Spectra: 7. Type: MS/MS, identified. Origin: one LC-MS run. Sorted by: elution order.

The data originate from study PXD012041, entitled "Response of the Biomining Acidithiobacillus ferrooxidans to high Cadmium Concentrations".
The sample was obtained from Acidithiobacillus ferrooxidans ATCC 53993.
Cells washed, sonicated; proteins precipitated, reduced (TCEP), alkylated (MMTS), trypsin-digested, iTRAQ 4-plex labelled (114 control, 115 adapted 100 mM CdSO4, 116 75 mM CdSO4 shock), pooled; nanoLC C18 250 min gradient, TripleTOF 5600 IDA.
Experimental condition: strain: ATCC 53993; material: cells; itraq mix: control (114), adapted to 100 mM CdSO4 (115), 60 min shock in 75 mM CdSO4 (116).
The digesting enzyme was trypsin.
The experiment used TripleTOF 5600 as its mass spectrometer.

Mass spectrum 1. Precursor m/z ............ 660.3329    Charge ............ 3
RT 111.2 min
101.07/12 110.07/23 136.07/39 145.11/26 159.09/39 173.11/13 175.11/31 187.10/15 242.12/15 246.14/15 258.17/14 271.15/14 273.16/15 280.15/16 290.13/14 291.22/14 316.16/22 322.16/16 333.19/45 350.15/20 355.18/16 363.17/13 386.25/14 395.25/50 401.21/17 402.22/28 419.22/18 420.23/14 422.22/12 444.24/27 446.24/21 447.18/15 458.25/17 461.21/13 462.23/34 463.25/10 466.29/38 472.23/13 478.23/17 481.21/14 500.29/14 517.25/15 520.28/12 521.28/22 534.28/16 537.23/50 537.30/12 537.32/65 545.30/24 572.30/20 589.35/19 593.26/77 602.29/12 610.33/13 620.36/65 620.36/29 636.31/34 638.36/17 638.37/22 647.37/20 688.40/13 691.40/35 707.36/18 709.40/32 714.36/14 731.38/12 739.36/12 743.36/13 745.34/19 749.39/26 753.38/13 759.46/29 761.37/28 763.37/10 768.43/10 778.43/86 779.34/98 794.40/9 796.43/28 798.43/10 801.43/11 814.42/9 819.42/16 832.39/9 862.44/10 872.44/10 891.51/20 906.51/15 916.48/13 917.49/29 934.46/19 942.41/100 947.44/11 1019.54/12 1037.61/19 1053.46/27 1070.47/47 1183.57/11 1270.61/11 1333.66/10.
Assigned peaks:
| m/z | ion |
|---|---|
| 110.07 | immonium H |
| 136.07 | immonium Y |
| 159.09 | immonium W |
| 175.11 | y1 |
| 316.16 | y3-NH3 |
| 333.19 | y3 |
| 395.25 | b2 |
| 462.23 | y4 |
| 466.29 | b3 |
| 537.32 | b4 |
| 593.26 | y5 |
| 620.36 | b5-H2O |
| 638.37 | b5 |
| 691.40 | b6-H2O |
| 709.40 | b6 |
| 778.43 | b7-H2O |
| 779.34 | y6 |
| 796.43 | b7 |
| 891.51 | b8-H2O |
| 942.41 | y7 |
| 1053.46 | y8-NH3 |
| 1070.47 | y8 |
Ranked matches:
  (+144.10)-IHAATASLQYWMESAR (prob. 99%)
Elemental formula: C85[13C]3H135N24[15N]O25S
Share of listed intensity explained: 43%
Protein match: Uncharacterized protein (DN052_09715, A0A2W1K3F0)
Looks chimeric with: (+144.10)-TAEVTDADVDATIDIMR/3 at m/z 660.66, with b4 545.30, b6 761.37, y8 934.46, b8 947.44

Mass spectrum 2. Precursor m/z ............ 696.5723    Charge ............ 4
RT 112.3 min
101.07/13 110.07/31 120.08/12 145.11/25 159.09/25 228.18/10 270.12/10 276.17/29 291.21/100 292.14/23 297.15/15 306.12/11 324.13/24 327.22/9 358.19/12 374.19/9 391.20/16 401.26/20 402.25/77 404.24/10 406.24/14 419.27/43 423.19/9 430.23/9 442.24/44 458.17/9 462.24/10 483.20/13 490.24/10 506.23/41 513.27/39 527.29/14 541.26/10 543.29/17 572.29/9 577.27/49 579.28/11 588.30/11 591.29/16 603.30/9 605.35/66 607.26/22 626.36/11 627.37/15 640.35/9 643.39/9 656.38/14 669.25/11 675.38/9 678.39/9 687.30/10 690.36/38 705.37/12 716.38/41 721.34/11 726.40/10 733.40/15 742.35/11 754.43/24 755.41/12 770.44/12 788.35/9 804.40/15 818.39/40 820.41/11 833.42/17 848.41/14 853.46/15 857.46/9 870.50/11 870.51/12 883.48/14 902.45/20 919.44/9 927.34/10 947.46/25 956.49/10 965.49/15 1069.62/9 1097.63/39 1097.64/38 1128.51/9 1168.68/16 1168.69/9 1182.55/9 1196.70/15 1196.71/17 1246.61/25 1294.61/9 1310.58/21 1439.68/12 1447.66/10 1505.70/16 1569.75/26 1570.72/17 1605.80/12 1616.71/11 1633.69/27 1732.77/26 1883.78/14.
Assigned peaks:
| m/z | ion |
|---|---|
| 101.07 | immonium Q |
| 110.07 | immonium H |
| 120.08 | immonium F |
| 145.11 | whole tag |
| 159.09 | immonium W |
| 291.21 | y1 |
| 292.14 | b1 |
| 297.15 | PAQ internal |
| 306.12 | EHG-H2O internal |
| 324.13 | EHG internal |
| 391.20 | b2 |
| 401.26 | y2-H2O |
| 402.25 | y2-NH3 |
| 419.27 | y2 |
| 442.24 | b3-CH4SO |
| 506.23 | b3 |
| 513.27 | b4-CH4SO |
| 577.27 | b4 |
| 605.35 | y3 |
| 626.36 | b5-CH4SO |
| 627.37 | b5-CH4SO M+1 |
| 690.36 | b5 |
| 716.38 | y4-NH3 |
| 733.40 | y4 |
| 947.46 | b7-H2O |
| 965.49 | b7 |
| 1310.58 | b10 |
| 1447.66 | b11 |
| 1616.71 | b13-NH3 |
| 1633.69 | b13 |
| 1732.77 | b14 |
Ranked matches:
  (+144.10)-M(+15.99)VDALQFSEEHGEVC(+45.99)PAQWQK(+144.10) picked at isotope +1 (prob. 90%)
Elemental formula: C115[13C]6H184N30[15N]2O37S3
Share of listed intensity explained: 49%

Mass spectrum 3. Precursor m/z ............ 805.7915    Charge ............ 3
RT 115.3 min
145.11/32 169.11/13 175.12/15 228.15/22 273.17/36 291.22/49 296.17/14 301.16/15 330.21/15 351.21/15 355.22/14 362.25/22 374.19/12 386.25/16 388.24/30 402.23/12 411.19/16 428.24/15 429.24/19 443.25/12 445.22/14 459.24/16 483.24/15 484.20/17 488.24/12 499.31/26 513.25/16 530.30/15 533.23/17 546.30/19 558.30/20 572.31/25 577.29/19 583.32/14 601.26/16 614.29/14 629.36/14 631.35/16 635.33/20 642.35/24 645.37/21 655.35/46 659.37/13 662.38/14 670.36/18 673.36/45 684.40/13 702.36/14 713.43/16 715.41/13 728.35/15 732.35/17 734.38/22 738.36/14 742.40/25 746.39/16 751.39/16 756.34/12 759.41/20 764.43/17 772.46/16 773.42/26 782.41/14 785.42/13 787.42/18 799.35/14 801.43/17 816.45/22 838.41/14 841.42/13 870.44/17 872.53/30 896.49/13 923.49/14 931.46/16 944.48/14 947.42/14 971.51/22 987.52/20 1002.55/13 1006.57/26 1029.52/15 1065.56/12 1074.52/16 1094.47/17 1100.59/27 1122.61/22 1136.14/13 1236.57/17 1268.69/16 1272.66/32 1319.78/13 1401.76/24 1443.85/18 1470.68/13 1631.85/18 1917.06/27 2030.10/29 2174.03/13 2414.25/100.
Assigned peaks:
| m/z | ion |
|---|---|
| 145.11 | whole tag |
| 273.17 | b1 |
| 386.25 | b2 |
| 428.24 | y9-NH3^2 |
| 530.30 | y6 |
| 759.41 | y8 |
| 764.43 | y14-NH3^2 |
| 772.46 | b12^2 |
| 816.45 | y15^2 |
| 923.49 | y17^2 |
| 1006.57 | y19-H2O^2 |
| 1100.59 | y11 |
| 1272.66 | y13 |
| 1631.85 | y15 |
| 1917.06 | y18 |
| 2030.10 | y19 |
Ranked matches:
  (+144.10)-QLIATISK(+144.10)GDEVITQGGLAGR (prob. 98%)
Elemental formula: C99[13C]6H183N29[15N]2O33
Share of listed intensity explained: 19%
Protein match: Sec translocon accessory complex subunit YajC (yajC, A0A2W1KKP8)

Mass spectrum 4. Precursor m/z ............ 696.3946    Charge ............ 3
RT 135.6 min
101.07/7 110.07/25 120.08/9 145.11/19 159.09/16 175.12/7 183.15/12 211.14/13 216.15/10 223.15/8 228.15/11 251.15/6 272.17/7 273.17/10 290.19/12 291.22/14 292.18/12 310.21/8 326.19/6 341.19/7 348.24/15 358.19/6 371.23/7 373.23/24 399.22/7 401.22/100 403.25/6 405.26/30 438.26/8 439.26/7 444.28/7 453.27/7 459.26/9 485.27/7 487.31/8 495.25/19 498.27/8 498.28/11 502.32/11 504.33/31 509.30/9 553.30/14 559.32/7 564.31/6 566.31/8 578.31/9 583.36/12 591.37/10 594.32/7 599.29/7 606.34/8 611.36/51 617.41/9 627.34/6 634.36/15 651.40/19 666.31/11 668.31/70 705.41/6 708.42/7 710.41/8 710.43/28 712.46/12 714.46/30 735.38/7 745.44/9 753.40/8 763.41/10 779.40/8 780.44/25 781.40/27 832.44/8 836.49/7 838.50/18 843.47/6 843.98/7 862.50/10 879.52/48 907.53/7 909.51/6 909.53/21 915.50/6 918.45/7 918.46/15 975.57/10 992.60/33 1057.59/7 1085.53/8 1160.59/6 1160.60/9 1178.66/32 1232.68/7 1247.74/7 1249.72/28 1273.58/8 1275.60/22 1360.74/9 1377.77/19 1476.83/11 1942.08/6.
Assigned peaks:
| m/z | ion |
|---|---|
| 120.08 | immonium F |
| 145.11 | whole tag |
| 159.09 | immonium W |
| 175.12 | y1 |
| 211.14 | PL internal |
| 310.21 | PLV internal |
| 373.23 | a3 |
| 401.22 | b3 |
| 487.31 | y3-NH3 |
| 498.28 | b4 |
| 504.33 | y3 |
| 509.30 | PLVQA internal |
| 583.36 | a5 |
| 594.32 | b5-NH3 |
| 611.36 | b5 |
| 634.36 | y4-NH3 |
| 651.40 | y4 |
| 710.43 | b6 |
| 763.41 | y5-NH3 |
| 780.44 | y5 |
| 838.50 | b7 |
| 843.98 | y13^2 |
| 862.50 | y6-NH3 |
| 879.52 | y6 |
| 909.53 | b8 |
| 975.57 | y7-NH3 |
| 992.60 | y7 |
| 1178.66 | y8 |
| 1232.68 | y9-NH3 |
| 1249.72 | y9 |
| 1360.74 | y10-NH3 |
| 1377.77 | y10 |
| 1476.83 | y11 |
Ranked matches:
  (+144.10)-AGQPLVQAWIVEFGK(+144.10)R (prob. 99%)
Elemental formula: C92[13C]6H155N25[15N]2O23
Share of listed intensity explained: 48%
Protein match: Heterodisulfide reductase subunit C (DN052_09110, A0A2W1KDP0)

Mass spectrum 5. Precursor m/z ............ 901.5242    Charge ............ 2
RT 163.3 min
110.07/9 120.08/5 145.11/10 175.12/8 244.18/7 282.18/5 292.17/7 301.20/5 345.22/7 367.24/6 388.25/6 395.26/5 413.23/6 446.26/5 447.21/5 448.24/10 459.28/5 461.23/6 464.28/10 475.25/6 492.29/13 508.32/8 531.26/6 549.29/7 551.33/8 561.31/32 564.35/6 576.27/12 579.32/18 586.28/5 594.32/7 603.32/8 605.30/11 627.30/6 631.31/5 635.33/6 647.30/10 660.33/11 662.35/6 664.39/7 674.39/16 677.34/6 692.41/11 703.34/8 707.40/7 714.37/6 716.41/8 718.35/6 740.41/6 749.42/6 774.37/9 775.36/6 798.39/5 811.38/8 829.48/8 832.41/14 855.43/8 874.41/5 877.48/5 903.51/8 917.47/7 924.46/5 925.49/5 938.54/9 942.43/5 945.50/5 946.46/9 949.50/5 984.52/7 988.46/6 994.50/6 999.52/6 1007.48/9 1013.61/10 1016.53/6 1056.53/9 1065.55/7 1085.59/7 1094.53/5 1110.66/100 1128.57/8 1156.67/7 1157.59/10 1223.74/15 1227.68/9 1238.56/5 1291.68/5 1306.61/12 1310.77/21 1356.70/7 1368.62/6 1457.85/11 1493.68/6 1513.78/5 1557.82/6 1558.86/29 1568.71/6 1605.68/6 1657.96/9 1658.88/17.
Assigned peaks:
| m/z | ion |
|---|---|
| 120.08 | immonium F |
| 145.11 | whole tag |
| 175.12 | y1 |
| 244.18 | b1 |
| 282.18 | PLA internal |
| 345.22 | b2 |
| 492.29 | b3 |
| 551.33 | a4 |
| 561.31 | b4-H2O |
| 579.32 | b4 |
| 603.32 | y5 |
| 674.39 | b5-H2O |
| 692.41 | b5 |
| 716.41 | y6 |
| 829.48 | y7 |
| 1013.61 | y9 |
| 1110.66 | y10 |
| 1223.74 | y11 |
| 1310.77 | y12 |
| 1457.85 | y13 |
Ranked matches:
  (+144.10)-VTFSLPLALIQAQTR (prob. 99%)
Elemental formula: C80[13C]3H140N21[15N]O22
Share of listed intensity explained: 35%
Protein match: 4-hydroxy-3-methylbut-2-enyl diphosphate reductase (ispH, B5ERJ7)

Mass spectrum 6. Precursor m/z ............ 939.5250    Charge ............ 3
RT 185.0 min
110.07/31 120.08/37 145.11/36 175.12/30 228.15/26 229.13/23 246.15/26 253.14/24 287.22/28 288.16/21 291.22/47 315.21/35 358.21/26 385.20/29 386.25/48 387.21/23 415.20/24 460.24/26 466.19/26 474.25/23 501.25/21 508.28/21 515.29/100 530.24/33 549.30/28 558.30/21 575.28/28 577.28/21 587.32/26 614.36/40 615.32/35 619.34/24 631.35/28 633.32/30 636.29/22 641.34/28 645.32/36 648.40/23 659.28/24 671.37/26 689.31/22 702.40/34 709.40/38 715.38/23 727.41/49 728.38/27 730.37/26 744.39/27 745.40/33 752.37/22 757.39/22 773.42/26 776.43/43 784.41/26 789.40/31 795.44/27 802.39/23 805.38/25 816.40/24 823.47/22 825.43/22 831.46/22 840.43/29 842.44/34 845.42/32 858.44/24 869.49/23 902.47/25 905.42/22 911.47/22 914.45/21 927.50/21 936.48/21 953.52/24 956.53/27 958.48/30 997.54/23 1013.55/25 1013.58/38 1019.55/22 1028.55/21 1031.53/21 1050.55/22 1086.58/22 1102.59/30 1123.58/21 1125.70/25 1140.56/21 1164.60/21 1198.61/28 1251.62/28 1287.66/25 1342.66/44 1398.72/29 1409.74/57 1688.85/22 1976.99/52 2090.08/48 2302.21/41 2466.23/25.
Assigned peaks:
| m/z | ion |
|---|---|
| 145.11 | whole tag |
| 287.22 | a2 |
| 315.21 | b2 |
| 386.25 | b3 |
| 515.29 | b4 |
| 614.36 | b5 |
| 744.39 | y7 |
| 1013.58 | y9 |
| 1028.55 | b19-NH3^2 |
| 1198.61 | y11-NH3 |
| 1342.66 | y13-NH3 |
| 1976.99 | y19 |
| 2090.08 | y20 |
| 2302.21 | y22 |
Ranked matches:
  (+144.10)-GIAEVLLNLGYAVSGSDLRPGNSTLR (prob. 90%)
Elemental formula: C120[13C]3H206N35[15N]O39
Share of listed intensity explained: 20%
Protein match: UDP-N-acetylmuramate--L-alanine ligase (murC, B5ELC2)

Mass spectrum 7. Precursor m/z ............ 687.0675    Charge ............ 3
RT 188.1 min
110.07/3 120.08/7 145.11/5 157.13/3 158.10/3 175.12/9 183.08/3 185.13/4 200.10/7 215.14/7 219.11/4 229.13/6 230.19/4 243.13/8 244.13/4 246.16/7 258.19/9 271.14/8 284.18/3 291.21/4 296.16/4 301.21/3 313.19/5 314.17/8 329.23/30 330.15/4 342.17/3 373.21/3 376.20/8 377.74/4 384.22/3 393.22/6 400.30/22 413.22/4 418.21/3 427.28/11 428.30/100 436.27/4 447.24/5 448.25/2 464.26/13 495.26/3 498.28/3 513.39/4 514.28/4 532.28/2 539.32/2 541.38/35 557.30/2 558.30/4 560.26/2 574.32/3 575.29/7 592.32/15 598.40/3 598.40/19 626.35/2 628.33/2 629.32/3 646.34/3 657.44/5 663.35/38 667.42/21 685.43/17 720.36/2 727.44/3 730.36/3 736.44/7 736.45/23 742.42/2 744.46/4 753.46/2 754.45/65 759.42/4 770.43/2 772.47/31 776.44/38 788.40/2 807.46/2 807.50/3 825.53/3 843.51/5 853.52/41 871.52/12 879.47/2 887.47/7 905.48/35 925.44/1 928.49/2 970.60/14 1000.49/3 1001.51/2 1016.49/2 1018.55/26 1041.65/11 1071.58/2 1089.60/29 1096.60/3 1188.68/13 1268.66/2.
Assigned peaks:
| m/z | ion |
|---|---|
| 120.08 | immonium F |
| 145.11 | whole tag |
| 175.12 | y1 |
| 200.10 | AQ internal |
| 215.14 | LE-CO internal |
| 229.13 | y2-NH3 |
| 230.19 | a1 |
| 243.13 | LE internal |
| 246.16 | y2 |
| 258.19 | b1 |
| 271.14 | AQA internal |
| 313.19 | LAQ internal |
| 329.23 | b2 |
| 376.20 | y3-NH3 |
| 384.22 | LAQA internal |
| 393.22 | y3 |
| 400.30 | a3 |
| 428.30 | b3 |
| 447.24 | y4-NH3 |
| 464.26 | y4 |
| 541.38 | b4 |
| 575.29 | y5-NH3 |
| 592.32 | y5 |
| 598.40 | b5 |
| 657.44 | a6 |
| 663.35 | y6 |
| 667.42 | b6-H2O |
| 685.43 | b6 |
| 754.45 | b7-H2O |
| 759.42 | y7-NH3 |
| 772.47 | b7 |
| 776.44 | y7 |
| 807.46 | y16-H2O^2 |
| 853.52 | b8-H2O |
| 871.52 | b8 |
| 887.47 | y8-H2O |
| 905.48 | y8 |
| 970.60 | b9 |
| 1018.55 | y9 |
| 1041.65 | b10 |
| 1071.58 | y10-H2O |
| 1089.60 | y10 |
| 1188.68 | y11 |
Ranked matches:
  (+144.10)-LAVIGSSVVALELAQAFAR (prob. 99%)
Elemental formula: C91[13C]3H159N24[15N]O26
Share of listed intensity explained: 78%
Protein match: Mercuric reductase (merA, P17239)